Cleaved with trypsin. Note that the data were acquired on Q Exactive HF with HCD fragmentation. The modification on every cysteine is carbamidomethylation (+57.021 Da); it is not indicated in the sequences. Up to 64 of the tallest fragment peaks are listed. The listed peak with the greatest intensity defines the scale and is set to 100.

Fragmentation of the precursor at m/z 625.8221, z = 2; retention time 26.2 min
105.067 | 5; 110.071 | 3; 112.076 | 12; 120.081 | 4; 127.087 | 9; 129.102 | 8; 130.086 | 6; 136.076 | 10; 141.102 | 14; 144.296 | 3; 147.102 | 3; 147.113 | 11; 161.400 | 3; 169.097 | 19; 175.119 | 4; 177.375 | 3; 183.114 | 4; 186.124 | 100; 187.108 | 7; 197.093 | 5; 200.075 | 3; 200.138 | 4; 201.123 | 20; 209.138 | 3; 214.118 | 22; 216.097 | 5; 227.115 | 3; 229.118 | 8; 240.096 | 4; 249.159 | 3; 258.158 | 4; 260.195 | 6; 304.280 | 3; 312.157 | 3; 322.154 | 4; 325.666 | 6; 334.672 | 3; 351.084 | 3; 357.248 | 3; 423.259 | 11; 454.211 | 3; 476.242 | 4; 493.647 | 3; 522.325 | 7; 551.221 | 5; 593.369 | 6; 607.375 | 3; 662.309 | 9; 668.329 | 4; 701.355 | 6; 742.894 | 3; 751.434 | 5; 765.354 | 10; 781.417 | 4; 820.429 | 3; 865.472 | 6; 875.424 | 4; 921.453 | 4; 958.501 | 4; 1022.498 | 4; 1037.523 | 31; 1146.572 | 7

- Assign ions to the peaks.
  y1 at 147.11; y2 at 260.20; y3 at 423.26; y4 at 522.33; y5 at 593.37; y7 at 751.43; y8 at 865.47; y10 at 1037.52; b2 at 214.12; y1-H2O at 129.10; y1-NH3 at 130.09; b2-NH3 at 197.09; a2 at 186.12; imm(Y) at 136.08

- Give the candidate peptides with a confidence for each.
  NVGDNGTAVYLK
Match confidence: 99%

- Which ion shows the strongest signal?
  Assignment for m/z 186.124: a2, i.e. the first 2 residues (NV), charge 1+, minus CO.

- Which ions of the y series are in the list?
  y1, y2, y3, y4, y5, y7, y8 and y10.

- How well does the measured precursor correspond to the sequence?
  Computed m/z 625.8224, giving -0.5 ppm error.